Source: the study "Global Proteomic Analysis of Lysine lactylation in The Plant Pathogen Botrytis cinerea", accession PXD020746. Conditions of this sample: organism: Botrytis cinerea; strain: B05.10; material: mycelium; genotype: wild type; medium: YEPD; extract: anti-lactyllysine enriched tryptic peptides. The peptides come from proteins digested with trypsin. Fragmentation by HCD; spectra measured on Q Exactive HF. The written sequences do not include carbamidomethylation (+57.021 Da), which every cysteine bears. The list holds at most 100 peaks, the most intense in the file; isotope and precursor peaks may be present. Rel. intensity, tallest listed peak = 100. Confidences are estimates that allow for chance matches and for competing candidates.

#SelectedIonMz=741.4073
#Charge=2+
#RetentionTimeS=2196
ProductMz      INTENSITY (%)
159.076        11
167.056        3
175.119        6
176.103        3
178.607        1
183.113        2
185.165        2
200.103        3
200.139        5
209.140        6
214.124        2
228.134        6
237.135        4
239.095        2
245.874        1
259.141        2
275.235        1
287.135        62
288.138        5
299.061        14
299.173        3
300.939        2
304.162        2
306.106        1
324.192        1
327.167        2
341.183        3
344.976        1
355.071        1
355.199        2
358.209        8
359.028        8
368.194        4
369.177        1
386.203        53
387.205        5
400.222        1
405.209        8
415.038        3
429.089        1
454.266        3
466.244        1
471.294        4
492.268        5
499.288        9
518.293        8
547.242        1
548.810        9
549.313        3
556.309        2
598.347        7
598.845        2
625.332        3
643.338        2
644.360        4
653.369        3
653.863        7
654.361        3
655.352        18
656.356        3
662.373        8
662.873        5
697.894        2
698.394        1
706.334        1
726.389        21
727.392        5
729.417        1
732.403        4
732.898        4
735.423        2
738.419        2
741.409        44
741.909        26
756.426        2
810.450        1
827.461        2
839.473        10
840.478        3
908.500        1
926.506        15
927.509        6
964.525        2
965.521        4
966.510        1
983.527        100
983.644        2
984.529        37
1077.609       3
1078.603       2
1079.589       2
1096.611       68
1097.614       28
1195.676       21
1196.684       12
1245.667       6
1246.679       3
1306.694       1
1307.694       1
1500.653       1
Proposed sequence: SAQVIGSLAHLTER (confident)
Chemical formula: C63H108N20O21
Calculated mass: 1480.7998 Da
Backbone bonds with an ion: 13 of 13
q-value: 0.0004
Measured neutral mass: 1480.800 Da
Marked peaks:
159.076: b2
175.119: y1
200.103: AQ internal
200.139: QV-CO internal
228.134: QV internal
259.141: a3
287.135: b3
288.138: b3+i
299.173: AQV internal
304.162: y2
358.209: a4
368.194: b4-H2O
369.177: b4-NH3
386.203: b4
387.205: b4+i
405.209: y3
471.294: a5
492.268: y9(2+)
499.288: b5
518.293: y4
548.810: y10(2+)
549.313: y10(2+)+i
556.309: b6
598.347: y11(2+)
598.845: y11(2+)+i
625.332: b7-H2O
643.338: b7
653.369: y12-H2O(2+)
653.863: y12-NH3(2+)
654.361: y12-NH3(2+)+i
655.352: y5
656.356: y5+i
662.373: y12(2+)
662.873: y12(2+)+i
697.894: y13(2+)
698.394: y13(2+)+i
726.389: y6
727.392: y6+i
732.403: prec-H2O(2+)
732.898: prec-NH3(2+)
738.419: b8-H2O
741.409: prec(2+)
741.909: prec(2+)+i
756.426: b8
827.461: b9
839.473: y7
840.478: y7+i
908.500: y8-H2O
926.506: y8
927.509: y8+i
964.525: b10
965.521: y9-H2O
983.527: y9
984.529: y9+i
1077.609: b11
1078.603: b11+i
1079.589: y10-NH3
1096.611: y10
1097.614: y10+i
1195.676: y11
1196.684: y11+i